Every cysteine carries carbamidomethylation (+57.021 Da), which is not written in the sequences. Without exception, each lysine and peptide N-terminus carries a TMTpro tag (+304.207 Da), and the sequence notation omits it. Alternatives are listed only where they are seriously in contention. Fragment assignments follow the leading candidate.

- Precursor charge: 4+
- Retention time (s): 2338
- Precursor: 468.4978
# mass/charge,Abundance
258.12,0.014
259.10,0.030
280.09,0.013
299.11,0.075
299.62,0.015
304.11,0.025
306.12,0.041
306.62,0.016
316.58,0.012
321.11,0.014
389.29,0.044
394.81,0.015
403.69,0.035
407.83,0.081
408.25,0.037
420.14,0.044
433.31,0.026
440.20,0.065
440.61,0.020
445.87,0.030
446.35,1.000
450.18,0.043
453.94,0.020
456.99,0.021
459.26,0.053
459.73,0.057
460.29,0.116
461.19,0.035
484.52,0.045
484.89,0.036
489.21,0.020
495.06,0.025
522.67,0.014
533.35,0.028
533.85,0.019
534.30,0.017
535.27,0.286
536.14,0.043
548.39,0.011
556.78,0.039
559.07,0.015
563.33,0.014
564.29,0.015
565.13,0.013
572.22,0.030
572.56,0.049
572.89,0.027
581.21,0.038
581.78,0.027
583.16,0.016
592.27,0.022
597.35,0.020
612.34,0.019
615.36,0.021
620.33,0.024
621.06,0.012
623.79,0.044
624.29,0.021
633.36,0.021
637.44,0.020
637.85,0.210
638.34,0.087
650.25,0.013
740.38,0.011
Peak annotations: 446.35 = y13 3+; 535.27 = b2; 637.85 = b10 2+; 460.29 = y4; 407.83 = y12 3+; 420.14 = b1; 389.29 = y3; 536.14 = b2 M+1; 461.19 = y4 M+1
Interpretation: DDDRPSGGGLHATIR
Conf.: 99%
Calculated mass: 1869.9618 Da | Intensity explained: 55% | Backbone bonds with an ion: 6 of 14 | Source protein: Penicillin amidase (KY5_7669c, A0A291QME1) | Position in protein: 30-44 | Organism: Streptomyces formicae | Order not fixed by the main ion series: R4-L10, T13-R15

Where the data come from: Species of origin: Streptomyces formicae. Recorded for this sample: material: whole-cell biomass; medium: SFM agar; time: 5 days growth. Proteins were cut into peptides with trypsin. Fragmentation by CID; spectra measured on Orbitrap Eclipse. Fragment m/z values are accurate only to about 0.5.